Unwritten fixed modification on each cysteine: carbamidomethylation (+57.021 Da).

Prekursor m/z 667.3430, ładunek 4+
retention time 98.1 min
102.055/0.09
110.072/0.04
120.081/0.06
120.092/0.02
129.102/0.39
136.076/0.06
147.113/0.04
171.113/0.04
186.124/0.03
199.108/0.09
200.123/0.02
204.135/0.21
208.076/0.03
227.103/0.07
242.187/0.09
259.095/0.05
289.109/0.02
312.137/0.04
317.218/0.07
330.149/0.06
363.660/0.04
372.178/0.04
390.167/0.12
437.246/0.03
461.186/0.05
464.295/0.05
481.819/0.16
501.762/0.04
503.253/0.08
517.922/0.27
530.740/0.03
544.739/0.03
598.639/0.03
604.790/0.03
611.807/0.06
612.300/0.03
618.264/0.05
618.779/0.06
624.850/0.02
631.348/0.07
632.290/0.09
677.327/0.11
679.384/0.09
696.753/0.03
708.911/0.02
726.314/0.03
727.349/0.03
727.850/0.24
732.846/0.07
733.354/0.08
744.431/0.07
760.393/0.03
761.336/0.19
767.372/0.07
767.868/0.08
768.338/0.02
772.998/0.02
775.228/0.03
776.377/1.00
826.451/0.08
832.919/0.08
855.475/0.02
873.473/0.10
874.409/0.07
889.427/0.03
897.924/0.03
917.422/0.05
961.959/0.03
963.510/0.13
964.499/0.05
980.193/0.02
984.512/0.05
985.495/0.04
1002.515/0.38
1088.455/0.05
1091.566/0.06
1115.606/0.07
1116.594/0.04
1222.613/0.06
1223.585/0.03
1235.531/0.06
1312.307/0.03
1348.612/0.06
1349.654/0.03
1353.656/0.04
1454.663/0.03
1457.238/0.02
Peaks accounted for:
- y1 +K, 147.113
- y2 +G, 204.135
- y3 +L, 317.218
- y4 +F, 464.295
- y6 +SQ, 679.384
- y7 +F, 826.451
- y8 +H, 963.510
- y9 +Q, 1091.566
- y10 +M, 1222.613
- y10 2+, 611.807
- y11 +M, 1353.656
- y11 2+, 677.327
- y12 2+ +T, 727.850
- y13 2+ +P, 776.377
- y13 3+, 517.922
- y14 2+ +L, 832.919
- y16 2+ +EE, 961.959
- b2 +LK, 242.187
- b5 +PEY, 631.348
- b6 +L, 744.431
- b7 +E, 873.473
- b7 2+, 437.246
- b8 +E, 1002.515
- b8 2+, 501.762
- b9 +L, 1115.606
- y1-H2O, 129.102
- y2-H2O, 186.124
- y13-H2O 2+, 767.372
- y13-NH3 2+, 767.868
- b7-H2O, 855.475
- b8-H2O, 984.512
- b8-NH3, 985.495
- b20-NH3 2+, 1223.585
- LG internal, 171.113
- PT internal, 199.108
- PE internal, 227.103
- EE internal, 259.095
- PTM-H2O internal, 312.137
- PTM internal, 330.149
- LEE internal, 372.178
- PEY internal, 390.167
- PTMM internal, 461.186
- PEYL internal, 503.253
- PEYLE internal, 632.290
- PEYLEE internal, 761.336
- imm E, 102.055
- imm H, 110.072
- imm F, 120.081
- imm Y, 136.076
Top hit: LKPEYLEELPTMMQHFSQFLGK (confidence 99%)
Chemical formula: C123H188N28O34S2 | Precursor error: +5.4 ppm | Cleavages seen: 17 of 21 | Taxon: Homo sapiens | Residues whose order the peaks leave open: L1-K2, P3-Y5, S17-Q18

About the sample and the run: Taxonomy: Homo sapiens. Proteins were proteolysed with trypsin. The technique used to fragment the peptides was HCD.